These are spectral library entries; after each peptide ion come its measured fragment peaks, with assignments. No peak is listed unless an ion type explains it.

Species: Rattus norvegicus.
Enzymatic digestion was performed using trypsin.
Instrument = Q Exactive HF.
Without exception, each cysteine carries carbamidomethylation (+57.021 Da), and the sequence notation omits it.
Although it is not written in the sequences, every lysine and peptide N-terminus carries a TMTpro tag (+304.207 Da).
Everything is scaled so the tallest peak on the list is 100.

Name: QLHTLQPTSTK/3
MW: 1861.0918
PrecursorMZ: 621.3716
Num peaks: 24
110.071 53 Imm-H
305.214 8 tag ion
433.273 29 b1
451.320 26 y1
518.362 7 a2
546.357 54 b2
552.368 19 y2
639.400 34 y3
655.421 40 a3
683.416 69 b3
740.446 28 y4
756.469 14 a4
766.453 69 b4-H2O
784.464 81 b4
819.490 7 y5-H2O
837.500 100 y5
869.552 9 a5
879.536 21 b5-H2O
897.547 21 b5
947.548 12 y6-H2O
948.533 14 y6-NH3
997.612 6 a6
1007.596 12 b6-H2O
1025.606 29 b6
Reliability: high, 99%

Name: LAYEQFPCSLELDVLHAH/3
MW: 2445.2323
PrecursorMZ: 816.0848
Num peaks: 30
110.071 32 Imm-H
120.081 89 Imm-F
136.076 30 Imm-Y
156.077 20 y1
209.103 9 y2-H2O
227.114 13 y2
230.096 12 internal PC-CO
258.091 17 internal PC
305.215 8 tag ion
345.123 11 internal PCS
364.173 18 y3
418.298 26 b1
477.257 10 y4
489.336 55 b2
576.325 9 y5
587.250 10 internal PCSLE
624.404 7 a3
652.399 67 b3
691.352 12 y6
781.442 76 b4
804.435 14 y7
881.504 14 a5
909.500 100 b5
933.478 15 y8
1028.577 15 a6
1046.564 10 y9
1056.569 43 b6
1133.595 19 y10
1293.625 13 y11
1390.679 52 y12
Reliability: high, 99%